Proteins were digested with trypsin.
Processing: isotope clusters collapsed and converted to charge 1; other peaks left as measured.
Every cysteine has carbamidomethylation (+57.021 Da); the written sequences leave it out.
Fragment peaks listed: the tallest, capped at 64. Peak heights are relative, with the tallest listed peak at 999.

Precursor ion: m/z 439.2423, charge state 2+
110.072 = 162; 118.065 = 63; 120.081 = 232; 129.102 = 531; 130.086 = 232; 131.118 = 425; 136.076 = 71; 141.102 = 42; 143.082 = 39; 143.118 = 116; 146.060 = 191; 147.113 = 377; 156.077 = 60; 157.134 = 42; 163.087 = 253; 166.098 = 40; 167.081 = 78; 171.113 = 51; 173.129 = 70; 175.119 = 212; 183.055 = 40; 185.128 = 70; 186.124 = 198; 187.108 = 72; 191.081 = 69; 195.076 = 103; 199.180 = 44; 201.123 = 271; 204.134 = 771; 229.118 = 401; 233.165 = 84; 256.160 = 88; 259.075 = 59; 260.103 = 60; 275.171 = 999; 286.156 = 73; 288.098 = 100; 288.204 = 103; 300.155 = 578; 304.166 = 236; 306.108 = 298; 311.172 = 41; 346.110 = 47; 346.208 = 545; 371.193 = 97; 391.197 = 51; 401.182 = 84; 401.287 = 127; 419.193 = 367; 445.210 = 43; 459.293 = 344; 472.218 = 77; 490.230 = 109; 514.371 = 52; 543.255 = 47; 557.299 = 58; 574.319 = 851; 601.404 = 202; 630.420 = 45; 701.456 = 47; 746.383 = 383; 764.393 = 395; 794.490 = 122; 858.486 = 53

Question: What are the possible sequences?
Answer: LW[+3.9949]DLAAGK - 0.90

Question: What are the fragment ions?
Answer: 147.113 = y1; 204.134 = y2; 275.171 = y3; 346.208 = y4; 459.293 = y5; 574.319 = y6; 764.393 = y7; 304.166 = b2; 419.193 = b3; 129.102 = y1-H2O; 130.086 = y1-NH3; 186.124 = y2-H2O; 187.108 = y2-NH3; 746.383 = y7-H2O; 286.156 = b2-H2O; 401.182 = b3-H2O; 391.197 = a3; 143.082 = internal-AA; 157.134 = internal-LA-CO; 185.128 = internal-LA; 201.123 = internal-DL-CO; 229.118 = internal-DL; 300.155 = internal-DLA; 306.108 = internal-W[+3.9949]D; 371.193 = internal-DLAA; 490.230 = internal-W[+3.9949]DLA

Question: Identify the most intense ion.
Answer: The peak at m/z 275.171 comes from y3, that is, the last 3 residues (AGK), charge 1+.

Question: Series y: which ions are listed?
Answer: y1, y2, y3, y4, y5, y6 and y7.

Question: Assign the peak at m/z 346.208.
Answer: Peak at m/z 346.208, assigned y4: the last 4 residues (AAGK), charge 1+.